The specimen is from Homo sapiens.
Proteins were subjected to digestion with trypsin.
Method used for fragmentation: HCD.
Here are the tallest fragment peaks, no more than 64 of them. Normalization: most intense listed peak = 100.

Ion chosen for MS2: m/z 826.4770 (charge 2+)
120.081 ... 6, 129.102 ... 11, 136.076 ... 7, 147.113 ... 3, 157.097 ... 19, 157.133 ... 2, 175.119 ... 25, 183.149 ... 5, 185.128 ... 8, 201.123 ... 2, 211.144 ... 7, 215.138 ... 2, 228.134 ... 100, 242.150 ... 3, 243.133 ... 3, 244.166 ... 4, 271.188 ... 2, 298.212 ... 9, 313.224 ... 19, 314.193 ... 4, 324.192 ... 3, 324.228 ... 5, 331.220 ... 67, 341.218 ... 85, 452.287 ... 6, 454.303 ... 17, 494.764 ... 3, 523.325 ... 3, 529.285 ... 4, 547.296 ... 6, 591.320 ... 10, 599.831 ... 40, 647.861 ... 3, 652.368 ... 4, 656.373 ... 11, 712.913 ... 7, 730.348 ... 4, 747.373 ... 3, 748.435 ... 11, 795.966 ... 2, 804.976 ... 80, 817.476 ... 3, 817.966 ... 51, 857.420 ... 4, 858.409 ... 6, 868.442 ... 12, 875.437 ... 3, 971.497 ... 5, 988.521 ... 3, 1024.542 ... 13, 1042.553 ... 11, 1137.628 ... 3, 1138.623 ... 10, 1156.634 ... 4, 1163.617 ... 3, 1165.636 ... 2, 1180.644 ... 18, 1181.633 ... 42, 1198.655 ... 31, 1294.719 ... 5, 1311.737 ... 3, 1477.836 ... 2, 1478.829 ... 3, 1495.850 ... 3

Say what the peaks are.
y1 +R 175.119
y2 +R 331.220
y4 +TD 547.296
y6 +AE 747.373
y7 +Q 875.437
y8 +L 988.521
y8²⁺ 494.764
y10 +PL 1198.655
y10²⁺ 599.831
y11 +L 1311.737
y11²⁺ 656.373
y12²⁺ +L 712.913
y13 +A 1495.850
y13²⁺ 748.435
b1 +[+43.0058]-I 157.097
b2 +A 228.134
b3 +L 341.218
b4 +L 454.303
b13 1477.836
y2-NH3 314.193
y4-H2O 529.285
y6-NH3 730.348
y7-H2O 857.420
y7-NH3 858.409
y8-NH3 971.497
y10-H2O 1180.644
y10-NH3 1181.633
y10-NH3²⁺ 591.320
y11-NH3 1294.719
y11-NH3²⁺ 647.861
y13-NH3 1478.829
a1 129.102
a3 313.224
prec-H2O²⁺ 817.476
prec-NH3²⁺ 817.966
internal-AL-CO 157.133
internal-LP-CO 183.149
internal-AL 185.128
internal-LP 211.144
internal-LQ 242.150
internal-ALL 298.212
internal-LLP 324.228
internal-PLLQ 452.287
internal-PLLQA 523.325
internal-PLLQAE 652.368

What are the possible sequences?
[+43.0058]-IALLPLLQAETDRR - 0.99

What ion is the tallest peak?
m/z: 228.134 | Ion: b2 | Description: the first 2 residues (IA), charge 1+

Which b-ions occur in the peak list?
b1, b2, b3, b4 and b13.

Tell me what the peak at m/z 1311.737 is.
Assignment for m/z 1311.737: y11, i.e. the last 11 residues (LPLLQAETDRR), charge 1+.